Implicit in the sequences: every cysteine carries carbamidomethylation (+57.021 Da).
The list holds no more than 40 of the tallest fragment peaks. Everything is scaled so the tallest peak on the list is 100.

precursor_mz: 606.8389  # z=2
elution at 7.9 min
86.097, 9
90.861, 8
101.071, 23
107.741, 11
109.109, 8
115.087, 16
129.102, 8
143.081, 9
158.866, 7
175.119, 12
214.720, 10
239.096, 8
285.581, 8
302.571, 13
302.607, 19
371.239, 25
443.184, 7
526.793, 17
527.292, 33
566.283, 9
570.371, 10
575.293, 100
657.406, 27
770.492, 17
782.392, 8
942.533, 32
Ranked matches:
* AAQGDLSAKPVR, very strong, 99%
Mods: none
Molecular formula: C51H89N17O17
Monoisotopic mass: 1211.6622 Da
Mass error: +0.8 ppm
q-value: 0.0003
Source protein: Hyaluronan/mRNA-binding protein domain-containing protein (ASPBRDRAFT_51804, A0A1L9UWQ5)
Protein positions: 179-190
Taxon: Aspergillus brasiliensis
Order not shown by the fragments: G4-D5, A8-K9, P10-V11
Annotation: L/I immonium at 86.097, Q immonium at 101.071, a2 at 115.087, b2 at 143.081, y1 at 175.119, y3 at 371.239, b5 at 443.184, y10-H2O^2 at 526.793, y10-NH3^2 at 527.292, y5 at 570.371, y6 at 657.406, y7 at 770.492, y9 at 942.533

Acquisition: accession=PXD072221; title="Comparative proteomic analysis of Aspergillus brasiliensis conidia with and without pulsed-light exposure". Sample origin: Aspergillus brasiliensis CBS 101740. The protease here was trypsin. Data acquired on Q Exactive HF.